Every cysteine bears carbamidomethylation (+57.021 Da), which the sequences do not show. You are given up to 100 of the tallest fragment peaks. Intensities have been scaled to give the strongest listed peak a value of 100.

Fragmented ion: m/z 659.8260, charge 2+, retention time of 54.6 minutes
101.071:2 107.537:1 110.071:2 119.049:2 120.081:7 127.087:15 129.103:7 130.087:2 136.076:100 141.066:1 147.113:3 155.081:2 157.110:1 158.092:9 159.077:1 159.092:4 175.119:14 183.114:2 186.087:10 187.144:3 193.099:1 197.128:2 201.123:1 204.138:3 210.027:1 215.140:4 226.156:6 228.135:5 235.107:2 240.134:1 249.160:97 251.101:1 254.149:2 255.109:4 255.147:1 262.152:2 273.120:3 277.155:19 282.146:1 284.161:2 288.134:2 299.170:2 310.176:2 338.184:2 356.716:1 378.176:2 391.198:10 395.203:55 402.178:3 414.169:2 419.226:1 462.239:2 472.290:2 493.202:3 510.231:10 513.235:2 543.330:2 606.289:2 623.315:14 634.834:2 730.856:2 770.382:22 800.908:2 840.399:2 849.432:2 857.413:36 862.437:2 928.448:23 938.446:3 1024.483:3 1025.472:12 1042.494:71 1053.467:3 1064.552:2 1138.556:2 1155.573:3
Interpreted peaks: 175.12 (y1), 338.18 (y2), 395.20 (y3), 510.23 (y4), 623.32 (y5), 770.38 (y6), 857.41 (y7), 928.45 (y8), 1042.49 (y9), 1155.57 (y10), 277.16 (b2), 391.20 (b3), 462.24 (b4), 157.11 (y1-H2O), 158.09 (y1-NH3), 378.18 (y3-NH3), 493.20 (y4-NH3), 606.29 (y5-NH3), 1024.48 (y9-H2O), 1025.47 (y9-NH3), 513.24 (y9-NH3++), 1138.56 (y10-NH3), 249.16 (a2), 141.07 (internal AS-H2O), 159.08 (internal AS), 186.09 (internal NA), 228.14 (internal IN), 235.11 (internal SF), 255.11 (internal NAS-H2O), 273.12 (internal NAS), 299.17 (internal INA), 419.23 (internal ASFI), 120.08 (F immonium), 136.08 (Y immonium)
Sequence: YINASFIDGYR
Confidence: 50%
Alternative assignments: YINASFLDGYR, 50%
These differ only by I and L, which have the same mass.
Neutral mass: 1317.637 Da

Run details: The study covers Mus musculus and Rattus norvegicus. The digesting enzyme was trypsin.